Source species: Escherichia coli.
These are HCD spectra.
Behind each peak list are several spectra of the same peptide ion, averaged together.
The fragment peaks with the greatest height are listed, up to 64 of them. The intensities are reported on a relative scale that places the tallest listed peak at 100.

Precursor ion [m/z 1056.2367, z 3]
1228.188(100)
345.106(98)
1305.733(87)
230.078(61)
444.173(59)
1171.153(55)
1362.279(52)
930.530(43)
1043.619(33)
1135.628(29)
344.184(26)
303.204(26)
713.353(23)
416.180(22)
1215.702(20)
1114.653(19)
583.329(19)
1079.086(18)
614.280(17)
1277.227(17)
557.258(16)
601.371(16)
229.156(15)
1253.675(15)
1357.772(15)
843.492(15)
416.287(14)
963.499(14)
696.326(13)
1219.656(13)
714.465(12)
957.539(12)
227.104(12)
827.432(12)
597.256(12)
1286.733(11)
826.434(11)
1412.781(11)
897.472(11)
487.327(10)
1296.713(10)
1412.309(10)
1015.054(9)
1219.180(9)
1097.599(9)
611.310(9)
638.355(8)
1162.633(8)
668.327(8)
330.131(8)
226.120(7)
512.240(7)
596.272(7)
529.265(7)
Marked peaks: [(303.204, "y3 +GVK"), (416.287, "y4 +L"), (487.327, "y5 +A"), (601.371, "y6 +N"), (714.465, "y7 +L"), (843.492, "y8 +E"), (930.530, "y9 +S"), (1043.619, "y10 +I"), (1114.653, "y11 +A"), (1215.702, "y12 +T"), (1286.733, "y13 +A"), (1357.772, "y14 +A"), (957.539, "y19++"), (1015.054, "y20++ +D"), (1079.086, "y21++ +Q"), (1135.628, "y22++ +L"), (1171.153, "y23++ +A"), (1277.227, "y25++ +VI"), (1305.733, "y26++ +G"), (1362.279, "y27++ +L"), (230.078, "b2 +ND"), (345.106, "b3 +D"), (444.173, "b4 +V"), (557.258, "b5 +L"), (614.280, "b6 +G"), (713.353, "b7 +V"), (826.434, "b8 +I"), (897.472, "b9 +A"), (229.156, "y2-NH3"), (1219.180, "y24-NH3++"), (1296.713, "y26-H2O++"), (596.272, "b6-H2O"), (597.256, "b6-NH3"), (696.326, "b7-NH3"), (416.180, "a4"), (529.265, "a5"), (330.131, "int(DDV)")]
Potential peptides:
- NDDVLGVIALQDTLRADAATAISELNALGVK (secure)
Mods: none; Molecular formula: C136H232N38O48; Monoisotopic mass: 3165.6881 Da; Intensity explained: 76%; Source protein: Zinc/cadmium/lead-transporting P-type ATPase (zntA, P37617); Position in protein: 548-578; Species: Escherichia coli; Residues whose order the peaks leave open: N1-D2, T13-D17, G29-K31